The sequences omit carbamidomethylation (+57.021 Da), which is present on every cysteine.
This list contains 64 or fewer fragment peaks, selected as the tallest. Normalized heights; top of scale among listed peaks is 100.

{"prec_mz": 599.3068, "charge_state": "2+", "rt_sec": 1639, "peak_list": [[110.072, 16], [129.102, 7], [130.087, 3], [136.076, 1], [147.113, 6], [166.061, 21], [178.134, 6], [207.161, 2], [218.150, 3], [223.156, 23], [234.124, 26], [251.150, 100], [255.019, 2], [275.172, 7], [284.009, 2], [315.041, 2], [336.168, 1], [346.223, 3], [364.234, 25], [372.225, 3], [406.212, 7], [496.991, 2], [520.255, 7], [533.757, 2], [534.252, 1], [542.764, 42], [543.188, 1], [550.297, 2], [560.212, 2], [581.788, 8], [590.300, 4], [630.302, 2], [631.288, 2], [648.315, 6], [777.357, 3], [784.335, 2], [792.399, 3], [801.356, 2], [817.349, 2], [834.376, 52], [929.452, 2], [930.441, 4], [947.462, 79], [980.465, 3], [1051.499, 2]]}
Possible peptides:
1. LHLGEQNMGAK 0.99
PTMs: none; Formula: C50H84N16O16S; Calculated mass: 1196.5972 Da; Precursor error: +1.5 ppm; Intensity explained: 83%; Bond coverage: 10 of 10; Protein match: Organic solute transporter subunit alpha (SLC51A, Q86UW1); Protein positions: 245-255; Measured neutral mass: 1196.599 Da; Order not fixed by the main ion series: none
Annotation: imm H 110.07; y1-H2O 129.10; y1-NH3 130.09; y1 147.11; y2 218.15; a2 223.16; b2 251.15; y3 275.17; b3-H2O 346.22; b3 364.23; y4 406.21; y5 520.26; y10-H2O++ 533.76; y10-NH3++ 534.25; y10++ 542.76; b5 550.30; prec-H2O++ 590.30; y6-NH3 631.29; y6 648.32; y7 777.36; b7 792.40; y8-NH3 817.35; y8 834.38; y9-H2O 929.45; y9-NH3 930.44; y9 947.46; b9 980.47; b10 1051.50

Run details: The sample derives from Homo sapiens. Proteins were digested with trypsin. The method of fragmentation was HCD.